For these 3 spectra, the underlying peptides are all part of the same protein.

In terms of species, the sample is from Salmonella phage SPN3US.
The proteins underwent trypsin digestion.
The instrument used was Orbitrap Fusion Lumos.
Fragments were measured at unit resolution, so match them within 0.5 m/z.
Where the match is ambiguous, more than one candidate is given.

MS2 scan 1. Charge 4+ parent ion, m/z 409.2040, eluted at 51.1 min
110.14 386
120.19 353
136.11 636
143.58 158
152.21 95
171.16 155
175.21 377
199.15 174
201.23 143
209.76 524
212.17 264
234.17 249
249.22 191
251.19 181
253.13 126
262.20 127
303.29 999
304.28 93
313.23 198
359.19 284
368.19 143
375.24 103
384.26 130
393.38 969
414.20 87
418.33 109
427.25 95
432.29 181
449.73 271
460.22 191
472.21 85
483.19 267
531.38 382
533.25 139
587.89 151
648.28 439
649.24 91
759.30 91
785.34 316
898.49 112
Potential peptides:
1. TPNFLYLHDDDKR [99%]
Identified fragments:
110.14 H immonium
120.19 F immonium
136.11 Y immonium
152.21 y2++
171.16 a2
175.21 y1
199.15 b2
209.76 y3++
303.29 y2
313.23 b3
384.26 y6-H2O++
393.38 y6++
418.33 y3
432.29 a4
449.73 y7++
460.22 b4
531.38 y8++
533.25 y4
587.89 y9++
648.28 y5
649.24 y5 M+1
785.34 y6
898.49 y7

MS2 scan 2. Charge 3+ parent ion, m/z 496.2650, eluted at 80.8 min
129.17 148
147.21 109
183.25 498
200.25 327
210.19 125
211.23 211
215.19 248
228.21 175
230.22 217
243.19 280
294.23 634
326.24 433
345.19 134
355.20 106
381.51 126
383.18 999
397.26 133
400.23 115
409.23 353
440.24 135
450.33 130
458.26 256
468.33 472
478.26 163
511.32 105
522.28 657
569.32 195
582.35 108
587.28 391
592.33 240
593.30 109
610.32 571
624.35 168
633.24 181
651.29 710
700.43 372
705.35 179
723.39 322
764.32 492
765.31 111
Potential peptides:
1. QVPLDGILELDM(+15.99)K [99%]
Identified fragments:
129.17 y1-H2O
147.21 y1
200.25 a2
210.19 b2-H2O
228.21 b2
294.23 y2
326.24 y5++
383.18 y6++
409.23 y3
522.28 y4
592.33 b6-H2O
593.30 b6-H2O M+1
610.32 b6
651.29 y5
705.35 b7-H2O
723.39 b7
764.32 y6
765.31 y6 M+1

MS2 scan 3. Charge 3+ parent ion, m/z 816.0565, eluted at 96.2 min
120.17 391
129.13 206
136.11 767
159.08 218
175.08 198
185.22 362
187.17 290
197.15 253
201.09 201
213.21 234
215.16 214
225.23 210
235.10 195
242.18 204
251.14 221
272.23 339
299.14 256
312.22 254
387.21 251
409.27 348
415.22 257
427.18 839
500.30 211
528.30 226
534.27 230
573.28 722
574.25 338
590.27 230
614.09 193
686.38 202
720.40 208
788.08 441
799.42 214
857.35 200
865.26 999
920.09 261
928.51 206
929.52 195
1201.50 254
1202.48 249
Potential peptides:
1. (-17.03)-QLSDYQPGPYIGTWHWYVPR [99%]
Identified fragments:
136.11 Y immonium
159.08 W immonium
175.08 y1
197.15 a2
225.23 b2
272.23 y2
312.22 b3
409.27 b4-H2O
427.18 b4
534.27 y4
573.28 y8++ or b5-NH3
590.27 b5
720.40 y5
788.08 y12++
857.35 y6
865.26 y14++
920.09 y15-H2O++
1201.50 y9

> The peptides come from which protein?
Uncharacterized protein (SPN3US_0127, G5DEM0).

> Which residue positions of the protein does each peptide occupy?
QLSDYQPGPYIGTWHWYVPR (60-79), TPNFLYLHDDDKR (80-92), QVPLDGILELDMK (128-140).

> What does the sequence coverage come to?
Residue count: 46 covered of 168 total (27%).